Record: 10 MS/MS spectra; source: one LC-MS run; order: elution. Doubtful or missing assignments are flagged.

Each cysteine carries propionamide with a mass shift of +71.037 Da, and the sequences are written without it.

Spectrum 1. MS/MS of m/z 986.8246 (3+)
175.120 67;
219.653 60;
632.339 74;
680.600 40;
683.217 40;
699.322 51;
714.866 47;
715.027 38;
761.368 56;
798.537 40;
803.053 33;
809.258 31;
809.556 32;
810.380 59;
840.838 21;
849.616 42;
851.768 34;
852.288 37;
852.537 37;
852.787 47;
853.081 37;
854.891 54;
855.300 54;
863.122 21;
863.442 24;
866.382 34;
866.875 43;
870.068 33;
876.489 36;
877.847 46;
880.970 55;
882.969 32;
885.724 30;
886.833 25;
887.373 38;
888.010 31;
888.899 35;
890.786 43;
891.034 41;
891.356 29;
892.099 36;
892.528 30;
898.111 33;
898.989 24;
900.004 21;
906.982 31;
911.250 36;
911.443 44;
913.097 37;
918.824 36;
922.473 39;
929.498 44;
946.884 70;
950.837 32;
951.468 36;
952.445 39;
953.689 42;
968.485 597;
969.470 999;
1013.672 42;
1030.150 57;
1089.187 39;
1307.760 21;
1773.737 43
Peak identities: no assignments
Sequence: unidentified
Observed mass: 2957.452 Da

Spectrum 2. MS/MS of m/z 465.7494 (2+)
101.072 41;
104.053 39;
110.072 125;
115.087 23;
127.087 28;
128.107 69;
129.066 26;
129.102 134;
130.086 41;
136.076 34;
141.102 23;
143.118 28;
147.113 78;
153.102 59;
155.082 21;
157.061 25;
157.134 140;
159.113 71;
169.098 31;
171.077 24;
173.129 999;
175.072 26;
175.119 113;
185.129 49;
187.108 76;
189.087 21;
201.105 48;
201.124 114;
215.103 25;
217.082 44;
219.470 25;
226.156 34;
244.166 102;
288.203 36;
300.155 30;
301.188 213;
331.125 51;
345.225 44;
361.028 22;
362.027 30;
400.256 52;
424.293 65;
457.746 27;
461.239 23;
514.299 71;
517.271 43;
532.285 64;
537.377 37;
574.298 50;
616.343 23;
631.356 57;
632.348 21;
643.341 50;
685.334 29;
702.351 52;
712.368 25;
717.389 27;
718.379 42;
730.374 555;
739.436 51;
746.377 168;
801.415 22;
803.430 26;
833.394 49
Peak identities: y1-H2O at 129.102 | y1-NH3 at 130.086 | y1 at 147.113 | a2 at 187.108 | b2 at 215.103 | y5 at 461.239
Sequence: VDAAIAAGDK (less likely)
Observed mass: 929.484 Da

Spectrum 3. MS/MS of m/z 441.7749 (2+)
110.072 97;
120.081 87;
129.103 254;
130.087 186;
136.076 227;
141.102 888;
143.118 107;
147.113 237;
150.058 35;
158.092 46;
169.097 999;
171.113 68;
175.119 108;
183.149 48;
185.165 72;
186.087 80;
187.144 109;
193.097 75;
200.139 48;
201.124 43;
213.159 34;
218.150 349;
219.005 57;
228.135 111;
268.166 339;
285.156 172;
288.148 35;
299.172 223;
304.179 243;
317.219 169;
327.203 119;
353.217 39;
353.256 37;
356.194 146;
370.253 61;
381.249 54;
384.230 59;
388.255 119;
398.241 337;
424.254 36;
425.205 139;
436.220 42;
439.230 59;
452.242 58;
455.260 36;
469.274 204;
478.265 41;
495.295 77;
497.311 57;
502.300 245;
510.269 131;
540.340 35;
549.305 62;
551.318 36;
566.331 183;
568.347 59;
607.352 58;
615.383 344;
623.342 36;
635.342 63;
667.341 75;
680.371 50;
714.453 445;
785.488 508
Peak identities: no assignments
Sequence: no peptide assigned
Observed mass: 881.535 Da

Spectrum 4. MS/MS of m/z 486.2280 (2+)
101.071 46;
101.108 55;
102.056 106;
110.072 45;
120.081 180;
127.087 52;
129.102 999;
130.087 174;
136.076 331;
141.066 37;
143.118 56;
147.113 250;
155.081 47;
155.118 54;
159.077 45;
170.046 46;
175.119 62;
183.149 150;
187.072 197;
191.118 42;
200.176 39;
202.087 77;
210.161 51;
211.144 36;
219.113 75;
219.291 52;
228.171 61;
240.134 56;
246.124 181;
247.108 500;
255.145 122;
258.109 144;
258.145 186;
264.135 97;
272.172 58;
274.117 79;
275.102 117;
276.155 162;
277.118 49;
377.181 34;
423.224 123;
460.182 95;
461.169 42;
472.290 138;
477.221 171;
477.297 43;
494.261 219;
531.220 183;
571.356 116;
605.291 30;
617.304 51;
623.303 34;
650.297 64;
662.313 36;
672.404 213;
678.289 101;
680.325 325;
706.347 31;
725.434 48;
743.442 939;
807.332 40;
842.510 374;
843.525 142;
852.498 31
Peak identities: a1 at 101.071 | imm K at 101.108 | imm E at 102.056 | imm F at 120.081 | y1-H2O at 129.102 | y1-NH3 at 130.087 | imm Y at 136.076 | y1 at 147.113 | GEA internal at 258.109 | y2-H2O at 258.145 | a2 at 264.135 | b2-H2O at 274.117 | b2-NH3 at 275.102 | y2 at 276.155 | y3 at 423.224 | b4-H2O at 460.182 | b4-NH3 at 461.169 | prec-H2O(2+) at 477.221 | y4 at 494.261 | b5-H2O at 531.220 | y5-H2O at 605.291 | y5 at 623.303 | y6-H2O at 662.313 | b6-H2O at 678.289 | y6 at 680.325 | b7-H2O at 807.332
Sequence: QYGEAFEK (almost certain)
Calculated mass: 970.4396 Da
Share of listed intensity explained: 49%
Observed mass: 970.441 Da

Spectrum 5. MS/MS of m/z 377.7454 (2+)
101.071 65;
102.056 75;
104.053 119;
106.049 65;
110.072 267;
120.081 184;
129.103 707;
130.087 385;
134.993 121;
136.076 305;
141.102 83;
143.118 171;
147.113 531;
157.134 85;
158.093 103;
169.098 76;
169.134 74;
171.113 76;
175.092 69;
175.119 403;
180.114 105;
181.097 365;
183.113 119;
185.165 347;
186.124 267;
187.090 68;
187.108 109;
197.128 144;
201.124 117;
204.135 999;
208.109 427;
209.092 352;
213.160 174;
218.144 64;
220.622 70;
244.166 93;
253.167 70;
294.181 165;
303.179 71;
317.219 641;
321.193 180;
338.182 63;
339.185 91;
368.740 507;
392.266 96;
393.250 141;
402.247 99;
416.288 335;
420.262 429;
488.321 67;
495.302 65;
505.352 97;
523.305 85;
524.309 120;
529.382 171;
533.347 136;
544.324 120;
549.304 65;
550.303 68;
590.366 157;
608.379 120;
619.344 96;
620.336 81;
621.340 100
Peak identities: a1 at 101.071 | y1-H2O at 129.103 | y1-NH3 at 130.087 | LG-CO internal at 143.118 | y1 at 147.113 | LG internal at 171.113 | LV-CO internal at 185.165 | y2-H2O at 186.124 | y2-NH3 at 187.108 | y2 at 204.135 | b2-H2O at 208.109 | b2-NH3 at 209.092 | LV internal at 213.160 | y3 at 317.219 | b3-H2O at 321.193 | prec-H2O(2+) at 368.740 | y4 at 416.288 | b4-H2O at 420.262 | b5-H2O at 533.347 | b6-H2O at 590.366 | b6 at 608.379
Sequence: QPLVLGK (more likely than not); alternatively QPIVLGK (less likely)
Leucine and isoleucine cannot be told apart here.
Observed mass: 753.476 Da

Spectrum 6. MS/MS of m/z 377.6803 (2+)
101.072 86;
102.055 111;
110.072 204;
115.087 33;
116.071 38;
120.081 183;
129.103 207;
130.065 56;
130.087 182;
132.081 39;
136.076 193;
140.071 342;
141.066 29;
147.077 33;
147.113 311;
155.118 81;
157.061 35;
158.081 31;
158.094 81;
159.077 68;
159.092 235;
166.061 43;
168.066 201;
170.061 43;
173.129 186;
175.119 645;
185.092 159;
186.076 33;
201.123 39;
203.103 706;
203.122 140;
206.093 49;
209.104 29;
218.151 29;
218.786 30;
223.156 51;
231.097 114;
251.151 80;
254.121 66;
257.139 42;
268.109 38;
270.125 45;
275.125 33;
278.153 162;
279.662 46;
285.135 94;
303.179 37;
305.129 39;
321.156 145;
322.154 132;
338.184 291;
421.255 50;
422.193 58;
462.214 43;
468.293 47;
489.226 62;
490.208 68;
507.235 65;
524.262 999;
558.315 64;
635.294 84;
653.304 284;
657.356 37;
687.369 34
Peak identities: no assignments
Sequence: no peptide assigned
Observed mass: 753.346 Da

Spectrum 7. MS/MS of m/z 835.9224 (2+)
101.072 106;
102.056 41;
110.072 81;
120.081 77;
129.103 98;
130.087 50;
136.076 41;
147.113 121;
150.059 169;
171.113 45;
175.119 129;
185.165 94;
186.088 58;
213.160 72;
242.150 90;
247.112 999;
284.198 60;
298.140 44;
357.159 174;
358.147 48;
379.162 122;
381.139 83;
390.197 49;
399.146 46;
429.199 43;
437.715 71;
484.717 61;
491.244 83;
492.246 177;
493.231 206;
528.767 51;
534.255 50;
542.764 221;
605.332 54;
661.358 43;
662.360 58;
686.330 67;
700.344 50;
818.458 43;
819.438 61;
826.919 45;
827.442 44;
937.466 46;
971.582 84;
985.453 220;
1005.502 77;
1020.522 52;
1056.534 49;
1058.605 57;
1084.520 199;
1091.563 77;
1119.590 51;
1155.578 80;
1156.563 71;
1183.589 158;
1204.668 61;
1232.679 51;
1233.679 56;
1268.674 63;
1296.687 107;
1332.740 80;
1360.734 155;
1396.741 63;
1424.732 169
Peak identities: no assignments
Sequence: not identified
Observed mass: 1669.830 Da

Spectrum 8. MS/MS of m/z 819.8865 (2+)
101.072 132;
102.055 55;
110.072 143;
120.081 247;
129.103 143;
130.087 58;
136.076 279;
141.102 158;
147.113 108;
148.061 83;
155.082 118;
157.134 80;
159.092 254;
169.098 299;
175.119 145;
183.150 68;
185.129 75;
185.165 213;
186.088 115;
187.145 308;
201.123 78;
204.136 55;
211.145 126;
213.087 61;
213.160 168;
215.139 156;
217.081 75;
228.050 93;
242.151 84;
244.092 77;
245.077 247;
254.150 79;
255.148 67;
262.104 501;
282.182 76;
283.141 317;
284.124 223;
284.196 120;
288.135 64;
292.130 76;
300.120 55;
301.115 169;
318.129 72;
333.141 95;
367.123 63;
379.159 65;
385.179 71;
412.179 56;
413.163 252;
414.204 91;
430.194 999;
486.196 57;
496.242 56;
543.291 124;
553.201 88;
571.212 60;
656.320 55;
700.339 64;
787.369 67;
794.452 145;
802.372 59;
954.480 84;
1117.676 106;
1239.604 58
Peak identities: imm Q at 101.072 | imm E at 102.055 | imm Y at 136.076 | y1 at 148.061 | imm W at 159.092 | a2 at 187.145 | b2 at 215.139 | y2-H2O at 244.092 | y2-NH3 at 245.077 | y2 at 262.104 | LPA internal at 282.182 | PAN internal at 283.141 | SET-H2O internal at 300.120 | SET internal at 318.129 | y3 at 333.141 | SYQ internal at 379.159 | y4-H2O at 412.179 | y4-NH3 at 413.163 | y4 at 430.194 | b7-H2O at 787.369
Sequence: TLSETWSYQLPANE (highly likely)
Calculated mass: 1637.7573 Da
Share of listed intensity explained: 47%
Observed mass: 1637.758 Da

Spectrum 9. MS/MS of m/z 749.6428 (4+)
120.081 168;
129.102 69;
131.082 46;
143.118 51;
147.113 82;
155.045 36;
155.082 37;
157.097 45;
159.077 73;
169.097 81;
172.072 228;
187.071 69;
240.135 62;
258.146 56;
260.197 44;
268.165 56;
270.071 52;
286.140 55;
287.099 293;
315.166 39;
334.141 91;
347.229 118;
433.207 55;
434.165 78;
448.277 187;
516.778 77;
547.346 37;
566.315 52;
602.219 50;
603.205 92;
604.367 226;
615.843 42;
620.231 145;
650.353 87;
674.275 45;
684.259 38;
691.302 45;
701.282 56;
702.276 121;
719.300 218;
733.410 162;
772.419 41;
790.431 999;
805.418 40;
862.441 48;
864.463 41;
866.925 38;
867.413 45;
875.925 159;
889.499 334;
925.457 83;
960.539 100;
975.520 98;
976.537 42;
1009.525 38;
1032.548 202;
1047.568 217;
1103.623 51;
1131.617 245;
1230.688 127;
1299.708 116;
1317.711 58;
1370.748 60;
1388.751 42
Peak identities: imm F at 120.081 | y1-H2O at 129.102 | SA-CO internal at 131.082 | y1 at 147.113 | b2-NH3 at 155.045 | PG internal at 155.082 | GV internal at 157.097 | SA internal at 159.077 | b2 at 172.072 | GE internal at 187.071 | VSA-H2O internal at 240.135 | VSA internal at 258.146 | y2 at 260.197 | PGI internal at 268.165 | b3-NH3 at 270.071 | GEV internal at 286.140 | b3 at 287.099 | SAVG internal at 315.166 | FGE internal at 334.141 | y3 at 347.229 | FGEV internal at 433.207 | b4 at 434.165 | y4 at 448.277 | y5 at 547.346 | b6-H2O at 602.219 | b6-NH3 at 603.205 | y6 at 604.367 | b6 at 620.231 | a7 at 691.302 | b7-H2O at 701.282 | b7-NH3 at 702.276 | b7 at 719.300 | y7 at 733.410 | y8-H2O at 772.419 | y8 at 790.431 | b18-H2O(2+) at 866.925 | b18-NH3(2+) at 867.413 | b18(2+) at 875.925 | y9 at 889.499 | b19(2+) at 925.457 | y10 at 960.539 | y11 at 1047.568
Sequence: NGDFGEVPGITLGHEGIGVVSAVGEGVTSLK (almost certain)
Calculated mass: 2994.5298 Da
Share of listed intensity explained: 76%
Observed mass: 2994.542 Da

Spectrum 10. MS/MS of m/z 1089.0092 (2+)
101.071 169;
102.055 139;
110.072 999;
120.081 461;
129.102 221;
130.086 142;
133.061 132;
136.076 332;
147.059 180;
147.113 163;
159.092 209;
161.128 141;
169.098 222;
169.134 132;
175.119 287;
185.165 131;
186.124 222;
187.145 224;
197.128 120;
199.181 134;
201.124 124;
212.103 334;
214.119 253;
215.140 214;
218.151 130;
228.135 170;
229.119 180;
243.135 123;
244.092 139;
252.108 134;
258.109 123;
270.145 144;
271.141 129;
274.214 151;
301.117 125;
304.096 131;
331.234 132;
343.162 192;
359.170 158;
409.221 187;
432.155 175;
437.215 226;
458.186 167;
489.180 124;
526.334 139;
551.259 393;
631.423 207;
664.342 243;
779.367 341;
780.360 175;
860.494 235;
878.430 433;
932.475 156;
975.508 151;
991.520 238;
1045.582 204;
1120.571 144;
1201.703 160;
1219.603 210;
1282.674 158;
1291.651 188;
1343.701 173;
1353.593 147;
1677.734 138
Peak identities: imm Q at 101.071 | imm E at 102.055 | y1-H2O at 129.102 | y1-NH3 at 130.086 | a1 at 147.059 | y1 at 147.113 | y2-NH3 at 201.124 | y2 at 218.151 | b2 at 304.096 | y3 at 331.234 | b3 at 432.155 | b4 at 489.180
Sequence: CEQGIENLMDEEAEAIIAK (highly likely)
Calculated mass: 2176.0028 Da
Share of listed intensity explained: 14%
Observed mass: 2176.004 Da

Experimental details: enzyme=trypsin. Source instrument: Q Exactive.